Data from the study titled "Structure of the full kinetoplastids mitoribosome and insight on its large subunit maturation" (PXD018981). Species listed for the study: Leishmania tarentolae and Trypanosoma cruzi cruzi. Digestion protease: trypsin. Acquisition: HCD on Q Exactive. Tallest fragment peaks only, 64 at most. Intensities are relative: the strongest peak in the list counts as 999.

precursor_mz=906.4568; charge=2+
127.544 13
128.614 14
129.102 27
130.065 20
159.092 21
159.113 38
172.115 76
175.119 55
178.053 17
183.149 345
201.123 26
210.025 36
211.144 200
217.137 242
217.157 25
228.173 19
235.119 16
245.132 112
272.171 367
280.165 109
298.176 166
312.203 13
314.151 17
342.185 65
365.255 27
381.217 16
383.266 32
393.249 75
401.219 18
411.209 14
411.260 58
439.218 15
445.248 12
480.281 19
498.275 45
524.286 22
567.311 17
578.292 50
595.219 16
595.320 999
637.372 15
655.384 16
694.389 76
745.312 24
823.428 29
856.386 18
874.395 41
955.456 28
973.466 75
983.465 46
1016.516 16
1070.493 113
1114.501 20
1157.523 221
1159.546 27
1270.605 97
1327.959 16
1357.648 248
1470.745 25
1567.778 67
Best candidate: MLPISLSSC(+57.02)EVPPEPR (prob. 0.99)
Molecular formula: C78H130N20O25S2; Calculated mass: 1810.8957 Da; Bonds covered: 13 of 15; Source protein: Uncharacterized protein (LtaPh_2300700, A0A640KLT2); Species: Leishmania tarentolae; Measured neutral mass: 1810.899 Da; Order taken from the database: M1-L2
Explained peaks: 175.12 -> y1, 183.15 -> internal LP-CO, 201.12 -> internal IS, 211.14 -> internal LP, 217.14 -> a2, 245.13 -> b2, 272.17 -> y2, 280.17 -> internal PIS-H2O, 298.18 -> internal PIS, 342.19 -> b3, 401.22 -> y3, 411.26 -> internal LPIS, 524.29 -> b5-H2O, 578.29 -> y5-NH3, 595.32 -> y5, 637.37 -> b6-H2O, 655.38 -> b6, 694.39 -> y6, 823.43 -> y7, 983.47 -> y8, 1070.49 -> y9, 1157.52 -> y10, 1270.61 -> y11, 1357.65 -> y12, 1470.75 -> y13, 1567.78 -> y14